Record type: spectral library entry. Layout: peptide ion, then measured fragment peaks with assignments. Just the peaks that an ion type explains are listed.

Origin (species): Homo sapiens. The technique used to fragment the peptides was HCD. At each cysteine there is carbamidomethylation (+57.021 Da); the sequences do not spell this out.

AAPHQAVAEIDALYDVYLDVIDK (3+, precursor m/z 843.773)
136.0764 41.3 immonium Y
147.1135 11.0 y1
201.0879 16.5 internal AE
229.1195 17.5 internal ID
262.1411 34.2 y2
279.0988 18.7 internal YD
300.1565 23.5 internal VAE
375.2258 29.6 y3
378.1673 18.3 internal YDV
392.1832 31.9 internal LYD
429.1994 19.0 internal AEID
438.2251 32.2 b9^2
474.2958 27.8 y4
491.2534 22.8 internal LYDV
494.7663 13.8 b10^2
505.2502 14.1 b5
533.2854 17.0 internal PHQAV
552.2800 82.0 b11^2
576.2896 18.6 b6
587.7997 38.0 b12^2
589.3229 42.5 y5
604.3263 18.8 internal PHQAVA
644.3411 12.1 b13^2
675.3606 50.7 b7
702.4072 35.9 y6
746.3979 33.8 b8
865.4701 72.0 y7
875.4410 85.4 b9
964.5400 35.6 y8
988.5329 15.6 b10
1079.5665 80.0 y9
1103.5529 27.2 b11
1174.5896 48.5 b12
1242.6300 100.0 y10
1287.6771 16.0 b13
1355.7122 14.8 y11
Estimated confidence: very strong, 99%

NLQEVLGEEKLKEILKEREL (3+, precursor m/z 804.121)
101.0702 19.6 immonium Q
200.1381 97.0 a2
228.1327 30.5 b2
230.1114 4.9 internal QE-CO
242.1494 7.6 internal LQ
258.1068 8.9 internal QE
339.1648 5.6 b3-NH3
356.1901 28.7 b3
357.1721 7.1 internal QEV
485.2338 20.1 b4
556.3032 4.3 a5
584.3022 12.0 b5
674.3778 11.6 y5
699.9295 5.0 y11^2
728.4067 12.5 y18^3
764.4529 9.5 y12^2
766.1039 10.0 y19^3
787.4675 10.5 y6
798.4471 22.3 p-NH3^3
828.9822 3.6 y13^2
857.4849 73.2 y14^2
900.5403 7.2 y7
914.0272 81.1 y15^2
963.5605 53.6 y16^2
1028.0806 100.0 y17^2
1083.1095 11.9 y18-H2O^2
1083.6019 36.8 y18-NH3^2
1092.1085 95.0 y18^2
1157.6844 6.5 y9
Estimated confidence: very strong, 99%